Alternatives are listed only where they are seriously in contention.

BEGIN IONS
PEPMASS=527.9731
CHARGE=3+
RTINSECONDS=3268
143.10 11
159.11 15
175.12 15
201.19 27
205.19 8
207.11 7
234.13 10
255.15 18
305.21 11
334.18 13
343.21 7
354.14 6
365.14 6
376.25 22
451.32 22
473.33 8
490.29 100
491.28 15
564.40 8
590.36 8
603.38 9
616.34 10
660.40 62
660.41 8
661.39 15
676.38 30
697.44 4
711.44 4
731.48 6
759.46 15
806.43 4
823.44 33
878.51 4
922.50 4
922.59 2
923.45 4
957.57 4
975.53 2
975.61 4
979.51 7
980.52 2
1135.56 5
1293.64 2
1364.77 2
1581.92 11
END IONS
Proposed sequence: [+304.2054]-ANLGVFSVFAPR
Match confidence: near certain, 99%
Modifications: an iTRAQ 8-plex tag on the N-terminus | Theoretical neutral mass: 1580.8982 Da | From protein: Structural maintenance of chromosomes flexible hinge domain-containing protein 1 (SMCHD1, A6NHR9) | Measured neutral mass: 1580.897 Da | Order not fixed by the main ion series: S7-F9, A10-P11
Matched peaks: [(175.12, "y1"), (343.21, "y3"), (676.38, "y6"), (823.44, "y7"), (376.25, "b1"), (490.29, "b2"), (603.38, "b3"), (660.40, "b4"), (759.46, "b5"), (255.15, "y2-NH3"), (806.43, "y7-NH3"), (1581.92, "parent"), (334.18, "internal-VFS"), (305.21, "cleaved tag")]

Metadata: Material from Homo sapiens was analysed. Sample details: strain: Calu-3; material: cells. Digested with trypsin. Data were collected on TripleTOF 5600.